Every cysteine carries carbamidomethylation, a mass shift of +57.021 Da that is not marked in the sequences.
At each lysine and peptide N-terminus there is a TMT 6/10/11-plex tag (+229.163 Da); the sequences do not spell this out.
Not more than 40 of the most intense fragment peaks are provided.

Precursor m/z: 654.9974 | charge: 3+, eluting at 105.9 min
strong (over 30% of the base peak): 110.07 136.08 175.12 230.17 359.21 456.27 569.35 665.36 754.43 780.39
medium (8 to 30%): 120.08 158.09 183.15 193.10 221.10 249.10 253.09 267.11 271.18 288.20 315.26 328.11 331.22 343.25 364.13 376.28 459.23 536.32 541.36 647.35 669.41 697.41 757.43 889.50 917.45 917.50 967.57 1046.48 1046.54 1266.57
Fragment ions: 175.12: y1+ | 288.20: y2+ | 536.32: y4+ | 665.36: y5+ | 780.39: y6+ | 917.45: y7+ | 459.23: y7++ | 1046.48: y8+ | 1266.57: y10+ | 359.21: b1+ | 456.27: b2+ | 569.35: b3+ | 697.41: b4+ | 754.43: b5+ | 917.50: b6+ | 1046.54: b7+ | 158.09: y1-NH3+ | 271.18: y2-NH3+ | 647.35: y5-H2O+ | 331.22: a1+ | 541.36: a3+ | 669.41: a4+ | 889.50: a6+ | 249.10: internal EH-H2O | 253.09: internal HD | 267.11: internal EH | 110.07: immonium H | 120.08: immonium F | 136.08: immonium Y | 230.17: cleaved tag
Top hit: EPIQGYEHDETFLR (confident, 99%)
Modifications: only the fixed ones
Elemental formula: C85[13C]4H132N21[15N]O28
Matched intensity: 86%
Bonds covered: 12 of 13
Organism: Sus scrofa

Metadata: The sample was obtained from Sus scrofa domesticus. The study compares lung proteomes of control pigs and pigs that breathed hydrogen sulfide, using this as a test case for MS2, SPS-MS3 and real-time-search MS3 acquisition of TMT-labelled peptides. All conditions are pooled in one TMT 11-plex, so each run holds a mix of control and H2S samples and differs only in acquisition method. Sample conditions: material: lung tissue; tmt mix: control and hydrogen sulfide inhalation lung samples; fraction: fraction 4. Cleavage enzyme: trypsin. Which instrument and fragmentation? Orbitrap Fusion Lumos and HCD.